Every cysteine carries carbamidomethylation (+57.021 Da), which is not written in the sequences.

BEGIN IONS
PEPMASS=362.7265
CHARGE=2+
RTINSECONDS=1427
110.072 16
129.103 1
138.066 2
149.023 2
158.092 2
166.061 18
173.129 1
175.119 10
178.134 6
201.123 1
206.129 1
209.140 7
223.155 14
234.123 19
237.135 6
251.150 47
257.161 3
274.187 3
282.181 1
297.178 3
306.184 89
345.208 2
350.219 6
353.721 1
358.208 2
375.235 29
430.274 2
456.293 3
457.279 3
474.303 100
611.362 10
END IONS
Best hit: LHVTVR
Certainty: 0.50
Other possibilities: IHVTVR (confidence 0.50)
Peaks accounted for (best match): {"y4": 474.303, "y5++": 306.184, "b2": 251.150, "y3": 375.235, "H immonium": 110.072, "a2": 223.155, "y1": 175.119, "y5": 611.362, "HV-CO internal": 209.140, "HV internal": 237.135, "b3": 350.219, "y2-NH3": 257.161, "y4-NH3": 457.279, "y4-H2O": 456.293, "y5-H2O++": 297.178, "y2": 274.187, "y1-NH3": 158.092, "y3-NH3": 358.208, "VT-CO internal": 173.129, "parent-H2O++": 353.721, "VT internal": 201.123}

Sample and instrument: The analysed material came from Homo sapiens. Peptides were produced with trypsin as the protease. Fragmented by HCD.